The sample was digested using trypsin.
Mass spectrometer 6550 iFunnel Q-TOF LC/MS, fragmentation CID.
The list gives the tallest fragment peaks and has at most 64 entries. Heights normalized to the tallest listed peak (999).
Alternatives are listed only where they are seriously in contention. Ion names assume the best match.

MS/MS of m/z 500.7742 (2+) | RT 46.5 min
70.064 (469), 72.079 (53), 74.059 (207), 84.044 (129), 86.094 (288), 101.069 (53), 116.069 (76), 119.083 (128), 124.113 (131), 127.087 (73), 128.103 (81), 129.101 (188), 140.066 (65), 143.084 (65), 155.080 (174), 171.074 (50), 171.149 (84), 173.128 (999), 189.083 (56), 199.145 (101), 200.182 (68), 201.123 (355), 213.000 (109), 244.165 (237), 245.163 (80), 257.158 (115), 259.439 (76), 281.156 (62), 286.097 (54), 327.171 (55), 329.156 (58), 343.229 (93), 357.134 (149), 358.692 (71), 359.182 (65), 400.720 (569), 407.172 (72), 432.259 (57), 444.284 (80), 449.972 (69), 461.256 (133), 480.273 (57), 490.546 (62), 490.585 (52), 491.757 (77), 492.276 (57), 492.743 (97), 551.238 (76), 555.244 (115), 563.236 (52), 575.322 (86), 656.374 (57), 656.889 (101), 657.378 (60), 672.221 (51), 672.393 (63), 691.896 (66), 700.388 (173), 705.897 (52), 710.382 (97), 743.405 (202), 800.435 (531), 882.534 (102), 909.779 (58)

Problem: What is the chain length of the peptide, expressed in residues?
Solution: The peptide has 10 residues.

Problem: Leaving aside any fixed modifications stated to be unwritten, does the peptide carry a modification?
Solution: No, nothing to report.

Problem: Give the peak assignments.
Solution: 244.165 -> y2, 444.284 -> y4, 575.322 -> y5, 743.405 -> y7, 800.435 -> y8, 400.720 -> y8^2, 201.123 -> b2, 129.101 -> y1-H2O, 74.059 -> a1, 173.128 -> a2, 127.087 -> int(GP-CO), 155.080 -> int(GP), 70.064 -> immonium P, 72.079 -> immonium V, 86.094 -> immonium L/I

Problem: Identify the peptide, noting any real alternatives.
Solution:
1. TVGPAMSLPK, probability 90%

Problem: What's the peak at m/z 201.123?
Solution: That peak, m/z 201.123, is b2: the first 2 residues (TV), charge 1+.

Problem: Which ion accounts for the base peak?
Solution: The ion at m/z 173.128 is a2, corresponding to the first 2 residues (TV), charge 1+, minus CO.